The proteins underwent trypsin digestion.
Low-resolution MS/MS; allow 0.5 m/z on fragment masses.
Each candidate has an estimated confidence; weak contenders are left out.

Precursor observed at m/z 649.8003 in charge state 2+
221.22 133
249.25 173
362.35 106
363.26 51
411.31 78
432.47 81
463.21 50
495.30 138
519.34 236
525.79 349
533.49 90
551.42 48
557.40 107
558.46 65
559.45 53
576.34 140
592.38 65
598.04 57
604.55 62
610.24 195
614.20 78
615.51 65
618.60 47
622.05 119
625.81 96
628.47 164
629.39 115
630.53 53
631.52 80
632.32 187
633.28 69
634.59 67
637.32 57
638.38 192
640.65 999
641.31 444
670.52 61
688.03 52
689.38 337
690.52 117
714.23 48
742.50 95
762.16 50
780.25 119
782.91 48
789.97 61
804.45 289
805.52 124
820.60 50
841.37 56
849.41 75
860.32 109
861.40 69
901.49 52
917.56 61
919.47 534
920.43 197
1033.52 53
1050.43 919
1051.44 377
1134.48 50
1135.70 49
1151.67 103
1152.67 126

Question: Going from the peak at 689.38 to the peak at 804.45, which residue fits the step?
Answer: Peak-to-peak difference 115.07; matches aspartate (D), residue mass 115.03.

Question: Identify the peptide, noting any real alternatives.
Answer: FTMDDGLSDAVK - very high

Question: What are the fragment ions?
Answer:
432.47,y4
519.34,y5
632.32,y6
689.38,y7
804.45,y8
919.47,y9
1050.43,y10
525.79,y10²⁺
1151.67,y11
576.34,y11²⁺
249.25,b2
495.30,b4
610.24,b5
780.25,b7
1152.67,b11
615.51,y6-NH3
901.49,y9-H2O
1033.52,y10-NH3
362.35,b3-H2O
592.38,b5-H2O
849.41,b8-H2O
221.22,a2
640.65,parent-H2O²⁺
633.28,y6+i
690.52,y7+i
805.52,y8+i
920.43,y9+i
1051.44,y10+i